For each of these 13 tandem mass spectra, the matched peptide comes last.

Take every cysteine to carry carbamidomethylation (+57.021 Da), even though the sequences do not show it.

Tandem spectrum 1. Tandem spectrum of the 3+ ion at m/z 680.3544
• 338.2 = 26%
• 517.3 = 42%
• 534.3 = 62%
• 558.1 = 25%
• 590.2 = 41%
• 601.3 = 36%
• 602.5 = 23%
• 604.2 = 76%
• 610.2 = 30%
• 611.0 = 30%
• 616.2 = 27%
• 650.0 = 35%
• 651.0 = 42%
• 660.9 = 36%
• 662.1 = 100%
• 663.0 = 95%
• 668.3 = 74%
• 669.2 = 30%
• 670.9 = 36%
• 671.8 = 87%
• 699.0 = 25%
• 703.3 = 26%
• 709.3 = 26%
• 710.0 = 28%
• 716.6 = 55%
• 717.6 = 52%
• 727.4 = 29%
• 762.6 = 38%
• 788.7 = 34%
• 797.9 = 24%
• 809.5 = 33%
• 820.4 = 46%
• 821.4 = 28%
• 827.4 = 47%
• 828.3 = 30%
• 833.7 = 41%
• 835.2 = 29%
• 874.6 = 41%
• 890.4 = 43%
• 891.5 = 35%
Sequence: ELMAYLVSLQSSLSDINR [90%]
Calculated mass: 2038.0405 Da | Precursor mass error: +0.4 ppm | Explained intensity: 30%
Explained peaks:
517.3: y_4
604.2: y_5
891.5: y_8
610.2: y_11++
716.6: y_13++
797.9: y_14++
833.7: y_15++
820.4: b_7
662.1: b_12++
703.3: b_6-H2O
821.4: b_7 13C

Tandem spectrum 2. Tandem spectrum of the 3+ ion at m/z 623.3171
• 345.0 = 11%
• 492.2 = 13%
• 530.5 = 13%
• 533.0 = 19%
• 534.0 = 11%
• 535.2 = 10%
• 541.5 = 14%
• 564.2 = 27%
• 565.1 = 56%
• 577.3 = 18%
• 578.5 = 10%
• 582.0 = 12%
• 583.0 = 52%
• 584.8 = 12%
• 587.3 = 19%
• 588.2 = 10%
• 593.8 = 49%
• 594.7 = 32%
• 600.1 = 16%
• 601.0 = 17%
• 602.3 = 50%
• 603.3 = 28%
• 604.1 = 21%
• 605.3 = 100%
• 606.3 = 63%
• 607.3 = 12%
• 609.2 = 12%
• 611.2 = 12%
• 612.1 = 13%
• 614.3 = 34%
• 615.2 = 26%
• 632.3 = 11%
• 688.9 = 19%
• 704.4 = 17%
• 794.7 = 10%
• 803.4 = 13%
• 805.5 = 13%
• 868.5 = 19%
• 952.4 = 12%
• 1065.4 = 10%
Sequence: MVEAASSEFIVVIDETK [90%]
Calculated mass: 1866.9285 Da | Precursor mass error: +0.5 ppm | Explained intensity: 29%
Explained peaks:
492.2: y_4
605.3: y_5
704.4: y_6
803.4: y_7
952.4: b_9
1065.4: b_10
583.0: b_11++
632.3: b_12++
688.9: b_13++
587.3: y_5-H2O

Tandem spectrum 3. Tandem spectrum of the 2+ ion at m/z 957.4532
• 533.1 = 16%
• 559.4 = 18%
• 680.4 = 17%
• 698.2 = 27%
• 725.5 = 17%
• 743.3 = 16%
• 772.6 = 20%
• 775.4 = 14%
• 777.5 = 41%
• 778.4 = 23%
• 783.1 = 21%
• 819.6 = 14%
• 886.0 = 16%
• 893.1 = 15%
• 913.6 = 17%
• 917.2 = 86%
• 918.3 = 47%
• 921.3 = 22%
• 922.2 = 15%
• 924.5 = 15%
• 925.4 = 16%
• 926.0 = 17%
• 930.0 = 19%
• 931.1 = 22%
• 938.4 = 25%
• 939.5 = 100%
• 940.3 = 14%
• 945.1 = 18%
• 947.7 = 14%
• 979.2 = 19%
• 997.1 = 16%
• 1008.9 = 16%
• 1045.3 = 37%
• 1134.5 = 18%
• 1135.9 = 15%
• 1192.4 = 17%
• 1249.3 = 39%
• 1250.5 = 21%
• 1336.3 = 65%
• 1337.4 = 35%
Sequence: FESTLSGM[Oxidation]QPDTALAMAK [99%]
Calculated mass: 1912.8911 Da | Precursor mass error: +0.4 ppm | Explained intensity: 39%
Explained peaks:
533.1: y_5
917.2: y_9
1045.3: y_10
1192.4: y_11
1249.3: y_12
1336.3: y_13
997.1: b_9
979.2: b_9-H2O
918.3: y_9 13C
1250.5: y_12 13C
1337.4: y_13 13C

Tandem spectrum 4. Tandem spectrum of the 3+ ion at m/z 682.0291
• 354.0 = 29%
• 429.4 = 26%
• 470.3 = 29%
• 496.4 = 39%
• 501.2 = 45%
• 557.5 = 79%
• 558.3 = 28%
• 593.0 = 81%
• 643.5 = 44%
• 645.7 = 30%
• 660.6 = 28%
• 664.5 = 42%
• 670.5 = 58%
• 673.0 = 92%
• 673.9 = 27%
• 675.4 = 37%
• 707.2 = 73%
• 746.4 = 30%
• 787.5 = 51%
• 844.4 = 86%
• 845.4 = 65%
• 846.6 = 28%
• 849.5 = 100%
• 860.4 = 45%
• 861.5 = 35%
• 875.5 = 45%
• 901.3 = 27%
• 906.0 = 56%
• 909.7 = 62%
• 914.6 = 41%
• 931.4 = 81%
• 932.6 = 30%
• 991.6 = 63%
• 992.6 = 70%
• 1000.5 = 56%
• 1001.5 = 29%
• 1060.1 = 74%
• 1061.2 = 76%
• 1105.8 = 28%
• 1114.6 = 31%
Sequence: LLGGSLSEGWIANAEQALSK [90%]
Calculated mass: 2043.0637 Da | Precursor mass error: +0.9 ppm | Explained intensity: 35%
Explained peaks:
675.4: y_6
746.4: y_7
860.4: y_8
931.4: y_9
909.7: y_18++
1000.5: b_10
501.2: b_10++
557.5: b_11++
593.0: b_12++
849.5: b_17++
906.0: b_18++
1001.5: b_10 13C

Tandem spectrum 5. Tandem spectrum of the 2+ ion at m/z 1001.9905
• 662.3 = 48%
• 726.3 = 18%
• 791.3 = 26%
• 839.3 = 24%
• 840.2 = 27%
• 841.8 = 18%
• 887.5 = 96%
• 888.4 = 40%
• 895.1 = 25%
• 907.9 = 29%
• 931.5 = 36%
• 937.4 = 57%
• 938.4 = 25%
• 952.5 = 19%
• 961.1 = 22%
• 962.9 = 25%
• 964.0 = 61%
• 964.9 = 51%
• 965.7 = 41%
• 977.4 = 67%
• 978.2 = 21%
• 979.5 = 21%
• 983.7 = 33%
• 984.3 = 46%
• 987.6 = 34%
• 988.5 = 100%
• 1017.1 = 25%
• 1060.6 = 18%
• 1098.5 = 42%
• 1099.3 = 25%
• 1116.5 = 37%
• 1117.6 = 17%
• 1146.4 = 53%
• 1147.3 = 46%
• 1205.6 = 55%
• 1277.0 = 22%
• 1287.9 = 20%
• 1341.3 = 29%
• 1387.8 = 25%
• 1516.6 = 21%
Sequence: EGMVAQQLSATPQPSTTEK [90%]
Calculated mass: 2001.9677 Da | Precursor mass error: -0.6 ppm | Explained intensity: 45%
Explained peaks:
662.3: y_6
887.5: y_8
988.5: y_9
1146.4: y_11
1387.8: y_13
937.4: y_18++
1116.5: b_11
726.3: b_7-H2O
839.3: b_8-H2O
840.2: b_8-NH3
1098.5: b_11-H2O
888.4: y_8 13C
1099.3: b_11-H2O 13C
1117.6: b_11 13C
1147.3: y_11 13C

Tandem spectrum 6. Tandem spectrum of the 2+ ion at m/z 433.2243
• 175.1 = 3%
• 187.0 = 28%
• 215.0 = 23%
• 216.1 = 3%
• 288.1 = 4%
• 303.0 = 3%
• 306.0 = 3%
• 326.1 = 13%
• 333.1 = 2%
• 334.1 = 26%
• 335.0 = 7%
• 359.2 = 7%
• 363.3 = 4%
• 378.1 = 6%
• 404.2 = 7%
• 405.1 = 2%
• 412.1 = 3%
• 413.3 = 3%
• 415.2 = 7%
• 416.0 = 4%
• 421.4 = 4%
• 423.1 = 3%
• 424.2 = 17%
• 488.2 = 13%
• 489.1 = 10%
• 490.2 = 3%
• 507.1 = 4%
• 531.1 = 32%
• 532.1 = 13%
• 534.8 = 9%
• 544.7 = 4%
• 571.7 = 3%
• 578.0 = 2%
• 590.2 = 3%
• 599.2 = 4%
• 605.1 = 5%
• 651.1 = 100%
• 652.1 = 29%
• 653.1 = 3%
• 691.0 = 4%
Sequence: DVYEALR [99%]
Calculated mass: 864.4341 Da | Precursor mass error: -0.1 ppm | Explained intensity: 58%
Explained peaks:
175.1: y_1
288.1: y_2
359.2: y_3
488.2: y_4
651.1: y_5
326.1: y_5++
215.0: b_2
378.1: b_3
507.1: b_4
187.0: a_2
424.2: prec-H2O++
652.1: y_5 13C

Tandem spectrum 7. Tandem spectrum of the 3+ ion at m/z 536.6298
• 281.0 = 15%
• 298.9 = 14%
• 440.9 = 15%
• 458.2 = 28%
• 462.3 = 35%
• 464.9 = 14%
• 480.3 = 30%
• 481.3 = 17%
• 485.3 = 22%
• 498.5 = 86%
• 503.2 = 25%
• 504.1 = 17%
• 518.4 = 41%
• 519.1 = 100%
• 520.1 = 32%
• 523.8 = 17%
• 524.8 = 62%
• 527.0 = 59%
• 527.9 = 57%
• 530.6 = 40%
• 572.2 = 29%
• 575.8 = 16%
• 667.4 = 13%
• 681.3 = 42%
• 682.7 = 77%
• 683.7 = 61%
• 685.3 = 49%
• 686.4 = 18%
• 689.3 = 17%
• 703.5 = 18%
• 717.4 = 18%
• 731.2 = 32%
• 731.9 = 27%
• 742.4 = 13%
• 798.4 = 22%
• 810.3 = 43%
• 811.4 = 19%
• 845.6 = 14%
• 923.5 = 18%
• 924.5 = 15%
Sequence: DKSQLLLESNPVHK [99%]
Calculated mass: 1606.8679 Da | Precursor mass error: -0.2 ppm | Explained intensity: 51%
Explained peaks:
480.3: y_4
681.3: y_6
810.3: y_7
923.5: y_8
462.3: y_8++
519.1: y_9++
575.8: y_10++
682.7: y_12++
498.5: y_13+++
572.2: b_5
685.3: b_6
798.4: b_7
731.2: b_13++
530.6: prec-H2O+++
686.4: b_6 13C
811.4: y_7 13C

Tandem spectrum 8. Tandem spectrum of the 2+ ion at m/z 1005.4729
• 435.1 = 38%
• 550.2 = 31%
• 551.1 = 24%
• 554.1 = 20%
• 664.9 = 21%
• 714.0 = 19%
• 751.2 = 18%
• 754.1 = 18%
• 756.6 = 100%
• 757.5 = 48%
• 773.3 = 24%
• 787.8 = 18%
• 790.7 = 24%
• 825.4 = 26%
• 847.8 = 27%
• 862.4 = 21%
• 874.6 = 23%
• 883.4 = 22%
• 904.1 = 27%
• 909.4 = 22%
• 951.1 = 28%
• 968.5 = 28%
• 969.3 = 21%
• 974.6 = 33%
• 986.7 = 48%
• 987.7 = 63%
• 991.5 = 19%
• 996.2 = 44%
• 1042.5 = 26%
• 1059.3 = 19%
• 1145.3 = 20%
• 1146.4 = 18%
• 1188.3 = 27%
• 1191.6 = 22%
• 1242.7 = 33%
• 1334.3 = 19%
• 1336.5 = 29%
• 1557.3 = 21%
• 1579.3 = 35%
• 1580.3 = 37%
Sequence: QNSTPFFFNTLYDPYR [90%]
Calculated mass: 2008.9319 Da | Precursor mass error: -0.3 ppm | Explained intensity: 22%
Explained peaks:
435.1: y_3
550.2: y_4
1188.3: y_9
1579.3: y_12
790.7: y_12++
909.4: y_7-H2O
996.2: prec-H2O++
1580.3: y_12 13C

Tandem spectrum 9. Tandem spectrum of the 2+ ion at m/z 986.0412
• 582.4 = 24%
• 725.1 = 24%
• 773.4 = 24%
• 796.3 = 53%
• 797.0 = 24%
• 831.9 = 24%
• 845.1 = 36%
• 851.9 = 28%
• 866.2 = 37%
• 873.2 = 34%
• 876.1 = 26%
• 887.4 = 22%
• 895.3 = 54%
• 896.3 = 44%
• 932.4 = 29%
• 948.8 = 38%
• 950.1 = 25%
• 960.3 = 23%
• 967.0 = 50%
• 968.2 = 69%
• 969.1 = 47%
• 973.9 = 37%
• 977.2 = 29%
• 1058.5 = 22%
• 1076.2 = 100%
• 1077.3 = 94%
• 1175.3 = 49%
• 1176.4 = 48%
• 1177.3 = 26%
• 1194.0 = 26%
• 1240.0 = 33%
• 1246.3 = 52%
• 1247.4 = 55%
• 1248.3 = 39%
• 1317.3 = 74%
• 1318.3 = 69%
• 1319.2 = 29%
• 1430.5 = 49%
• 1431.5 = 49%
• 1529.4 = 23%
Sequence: KVDVVIAAVSGSNIDDQLK [90%]
Calculated mass: 1970.0684 Da | Precursor mass error: -0.3 ppm | Explained intensity: 40%
Explained peaks:
845.1: y_7
932.4: y_8
1076.2: y_10
1175.3: y_11
1246.3: y_12
1317.3: y_13
1430.5: y_14
1529.4: y_15
725.1: b_7
796.3: b_8
895.3: b_9
1318.3: y_13 13C
1431.5: y_14 13C

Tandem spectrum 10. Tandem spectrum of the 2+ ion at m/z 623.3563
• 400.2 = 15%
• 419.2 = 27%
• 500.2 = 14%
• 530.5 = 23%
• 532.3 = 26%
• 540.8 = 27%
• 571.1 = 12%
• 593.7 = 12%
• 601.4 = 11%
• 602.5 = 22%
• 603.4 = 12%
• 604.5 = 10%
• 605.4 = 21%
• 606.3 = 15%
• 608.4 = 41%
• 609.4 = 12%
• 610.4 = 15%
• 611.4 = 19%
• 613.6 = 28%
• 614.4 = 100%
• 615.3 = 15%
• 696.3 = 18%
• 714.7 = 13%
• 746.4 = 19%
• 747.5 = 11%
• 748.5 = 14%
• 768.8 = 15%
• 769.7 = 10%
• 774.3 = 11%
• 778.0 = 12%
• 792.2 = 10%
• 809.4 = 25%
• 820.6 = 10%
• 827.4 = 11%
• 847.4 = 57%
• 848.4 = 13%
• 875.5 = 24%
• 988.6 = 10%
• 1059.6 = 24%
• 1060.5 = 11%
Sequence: SVALETIIGNTK [99%]
Calculated mass: 1244.6976 Da | Precursor mass error: +0.3 ppm | Explained intensity: 39%
Explained peaks:
419.2: y_4
532.3: y_5
746.4: y_7
875.5: y_8
988.6: y_9
1059.6: y_10
530.5: y_10++
500.2: b_5
601.4: b_6
827.4: b_8
614.4: prec-H2O++
747.5: y_7 13C
1060.5: y_10 13C

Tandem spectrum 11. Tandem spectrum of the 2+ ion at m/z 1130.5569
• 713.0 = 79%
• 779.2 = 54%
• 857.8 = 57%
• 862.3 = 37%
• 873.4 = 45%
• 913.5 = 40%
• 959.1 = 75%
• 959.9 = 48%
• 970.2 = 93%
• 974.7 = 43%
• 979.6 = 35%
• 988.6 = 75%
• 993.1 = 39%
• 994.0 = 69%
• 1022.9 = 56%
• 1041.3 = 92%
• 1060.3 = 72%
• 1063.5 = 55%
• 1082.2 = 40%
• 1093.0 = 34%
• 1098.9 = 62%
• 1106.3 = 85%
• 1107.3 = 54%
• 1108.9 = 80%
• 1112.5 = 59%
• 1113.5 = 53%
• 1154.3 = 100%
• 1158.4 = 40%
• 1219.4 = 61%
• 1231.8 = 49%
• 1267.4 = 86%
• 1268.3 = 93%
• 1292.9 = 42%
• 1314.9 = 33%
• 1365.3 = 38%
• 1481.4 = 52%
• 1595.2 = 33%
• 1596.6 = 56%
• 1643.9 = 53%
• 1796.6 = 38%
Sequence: YKDSGLDTIILAGAEYGSGSSR [90%]
Calculated mass: 2259.1019 Da | Precursor mass error: -1.2 ppm | Explained intensity: 39%
Explained peaks:
713.0: y_7
970.2: y_10
1041.3: y_11
1154.3: y_12
1267.4: y_13
1481.4: y_15
1596.6: y_16
779.2: b_7
993.1: b_9
1106.3: b_10
1219.4: b_11
862.3: b_8-H2O
1107.3: b_10 13C

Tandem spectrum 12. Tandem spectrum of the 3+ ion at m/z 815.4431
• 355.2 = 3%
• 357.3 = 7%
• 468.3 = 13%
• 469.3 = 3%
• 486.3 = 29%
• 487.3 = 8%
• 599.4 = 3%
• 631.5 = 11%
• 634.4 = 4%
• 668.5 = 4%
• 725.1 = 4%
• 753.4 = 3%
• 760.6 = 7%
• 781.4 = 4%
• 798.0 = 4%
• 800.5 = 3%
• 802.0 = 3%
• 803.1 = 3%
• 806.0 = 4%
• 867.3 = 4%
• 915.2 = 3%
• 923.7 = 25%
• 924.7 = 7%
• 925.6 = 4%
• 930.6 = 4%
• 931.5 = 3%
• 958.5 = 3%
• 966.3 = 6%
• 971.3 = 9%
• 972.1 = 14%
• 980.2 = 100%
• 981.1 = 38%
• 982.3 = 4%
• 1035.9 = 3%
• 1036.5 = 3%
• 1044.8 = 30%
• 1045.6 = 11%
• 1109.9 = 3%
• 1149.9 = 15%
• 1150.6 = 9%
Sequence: NASELAHGANAGLEIAVNLLEPIK [90%]
Calculated mass: 2443.3071 Da | Precursor mass error: +0.2 ppm | Explained intensity: 61%
Explained peaks:
357.3: y_3
486.3: y_4
599.4: y_5
1036.5: b_11
668.5: b_14++
760.6: b_16++
923.7: b_19++
980.2: b_20++
1044.8: b_21++
1149.9: b_23++
468.3: y_4-H2O
971.3: b_20-H2O++
487.3: y_4 13C

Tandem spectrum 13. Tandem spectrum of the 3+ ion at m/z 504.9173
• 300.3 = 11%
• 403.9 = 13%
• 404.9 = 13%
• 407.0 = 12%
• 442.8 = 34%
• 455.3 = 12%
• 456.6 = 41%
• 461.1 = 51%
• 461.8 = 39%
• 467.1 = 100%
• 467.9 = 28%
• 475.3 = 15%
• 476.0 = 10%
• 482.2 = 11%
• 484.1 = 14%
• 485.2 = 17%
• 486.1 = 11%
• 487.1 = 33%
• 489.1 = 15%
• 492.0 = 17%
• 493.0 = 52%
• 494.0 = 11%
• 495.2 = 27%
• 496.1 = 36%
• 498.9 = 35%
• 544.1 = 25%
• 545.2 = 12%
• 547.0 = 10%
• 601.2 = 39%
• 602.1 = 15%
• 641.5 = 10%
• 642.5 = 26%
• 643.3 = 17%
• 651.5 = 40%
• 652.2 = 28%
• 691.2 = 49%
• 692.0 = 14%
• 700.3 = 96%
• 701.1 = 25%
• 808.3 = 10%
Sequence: LPGFHTCVGTGNPR [90%]
Calculated mass: 1511.7303 Da | Precursor mass error: -0.2 ppm | Explained intensity: 43%
Explained peaks:
442.8: y_4
544.1: y_5
601.2: y_6
651.5: y_12++
467.1: y_13+++
407.0: b_7++
456.6: b_8++
485.2: b_9++
700.3: y_7 or y_13++
498.9: prec-H2O+++
545.2: y_5 13C
602.1: y_6 13C

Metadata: This one is from Ceratopteris richardii. Frozen fronds powdered, extracted in Tris/NaCl/NP40 buffer, fractionated by SEC (BioSep SEC-s4000), SP3 bead digestion with trypsin, C18 desalting, Orbitrap Fusion data-dependent CID, 75 min gradient. Proteins were cut into peptides with trypsin. MS used: Orbitrap Fusion. Fragment tolerance: 0.5 m/z.